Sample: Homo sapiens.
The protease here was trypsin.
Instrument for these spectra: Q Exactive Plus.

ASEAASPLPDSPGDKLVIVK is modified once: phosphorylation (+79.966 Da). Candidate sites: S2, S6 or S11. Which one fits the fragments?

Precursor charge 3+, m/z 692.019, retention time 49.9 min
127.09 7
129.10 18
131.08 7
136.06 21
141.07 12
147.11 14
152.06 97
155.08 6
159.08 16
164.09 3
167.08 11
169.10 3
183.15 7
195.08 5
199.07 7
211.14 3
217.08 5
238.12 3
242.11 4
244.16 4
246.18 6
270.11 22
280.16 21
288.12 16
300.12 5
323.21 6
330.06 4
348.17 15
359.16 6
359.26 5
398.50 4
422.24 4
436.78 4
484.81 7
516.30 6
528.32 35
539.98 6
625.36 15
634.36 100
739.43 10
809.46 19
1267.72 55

It is S6, and not S2, that fits b2 at 159.08, b3 at 288.12 and b4 at 359.16. The ions y10++ at 528.32, y12++ at 634.36 and y12 at 1267.72 fit S6 and not S11. Modification site S6, peptide ASEAAS[+79.9663]PLPDSPGDKLVIVK.

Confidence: firm
Fragment ions: y1 +K (147.11); y2 +V (246.18); y3 +I (359.26); y9++ (484.81); y10++ +S (528.32); y12 +PD (1267.72); y12++ (634.36); y14++ +PL (739.43); b2 +AS (159.08); b3 +E (288.12); b4 +A (359.16); y1-H2O (129.10); y12-H2O++ (625.36); y16-H3PO4++ (809.46); b2-H2O (141.07); b3-H2O (270.11); a2 (131.08); internal-PG-CO (127.09); internal-PG (155.08); internal-PL-CO (183.15); internal-SE-H2O (199.07); internal-PL (211.14); internal-SE (217.08); internal-SPG (242.11); internal-PDS (300.12)